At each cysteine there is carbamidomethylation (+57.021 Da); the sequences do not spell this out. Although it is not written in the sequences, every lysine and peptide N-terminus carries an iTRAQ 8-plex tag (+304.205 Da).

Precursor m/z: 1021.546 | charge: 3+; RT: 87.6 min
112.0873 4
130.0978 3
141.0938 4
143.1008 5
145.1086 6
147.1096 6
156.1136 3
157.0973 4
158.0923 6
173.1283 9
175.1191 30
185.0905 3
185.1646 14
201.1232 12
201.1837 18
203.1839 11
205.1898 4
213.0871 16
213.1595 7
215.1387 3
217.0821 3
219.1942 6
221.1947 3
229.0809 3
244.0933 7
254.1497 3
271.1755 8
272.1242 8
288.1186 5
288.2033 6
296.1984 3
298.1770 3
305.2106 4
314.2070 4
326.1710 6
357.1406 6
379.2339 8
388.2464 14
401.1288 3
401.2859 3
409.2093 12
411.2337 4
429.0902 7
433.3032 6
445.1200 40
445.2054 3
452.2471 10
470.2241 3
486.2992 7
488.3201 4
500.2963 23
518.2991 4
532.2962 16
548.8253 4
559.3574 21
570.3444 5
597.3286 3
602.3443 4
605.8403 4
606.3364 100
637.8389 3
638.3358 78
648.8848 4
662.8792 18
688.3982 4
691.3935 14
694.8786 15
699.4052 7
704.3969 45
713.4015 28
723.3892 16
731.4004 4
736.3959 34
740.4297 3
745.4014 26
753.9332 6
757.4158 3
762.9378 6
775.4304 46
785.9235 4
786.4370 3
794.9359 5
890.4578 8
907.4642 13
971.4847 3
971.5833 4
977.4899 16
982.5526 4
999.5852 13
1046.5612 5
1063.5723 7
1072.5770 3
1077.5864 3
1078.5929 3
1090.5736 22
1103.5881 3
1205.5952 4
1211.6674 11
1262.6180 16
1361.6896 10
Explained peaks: 112.0873 R-NH3 immonium | 158.0923 y(1)-NH3 | 175.1191 y(1) | 271.1755 y(2)-NH3 | 272.1242 internal-VGD | 288.1186 internal-SEA | 288.2033 y(2) | 296.1984 internal-ITV-H2O | 305.2106 cleaved tag | 314.2070 internal-ITV | 326.1710 internal-PDI | 401.2859 y(3) | 411.2337 b(4)++ | 452.2471 b(1) | 488.3201 y(4) | 532.2962 b(6)++ | 559.3574 y(5) | 638.3358 b(8)++ | 688.3982 y(6) | 694.8786 b(9)++ | 736.3959 b(10)-H2O++ | 745.4014 b(10)++ | 757.4158 y(7)-H2O | 775.4304 y(7) | 785.9235 b(11)-H2O++ | 786.4370 b(11)-H2O++ 13C | 794.9359 b(11)++ | 890.4578 y(8) | 977.4899 y(9) | 999.5852 b(6)-CH4SO | 1046.5612 b(6)-NH3 | 1090.5736 y(10) | 1205.5952 y(11) | 1211.6674 b(8)-CH4SO | 1262.6180 y(12) | 1361.6896 y(13)
Putative IDs:
- M(ox)VNRLEPDITVIVGDLSDSEASILR (high)
Mods: oxidation on M1; Monoisotopic mass: 3061.6272 Da; Explained intensity: 43%; Bond coverage: 20 of 24; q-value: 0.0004; Measured neutral mass: 3061.616 Da; Order not fixed by the main ion series: V2-R4, L5-E6, P7-D8

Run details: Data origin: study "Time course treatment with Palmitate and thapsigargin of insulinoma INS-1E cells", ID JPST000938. Source species: Rattus rattus. Sample conditions: material: INS-1E insulinoma cells; strain: INS-1E. Protease used: trypsin. The peptide ions were fragmented by HCD; the mass spectrometer was LTQ Orbitrap Velos.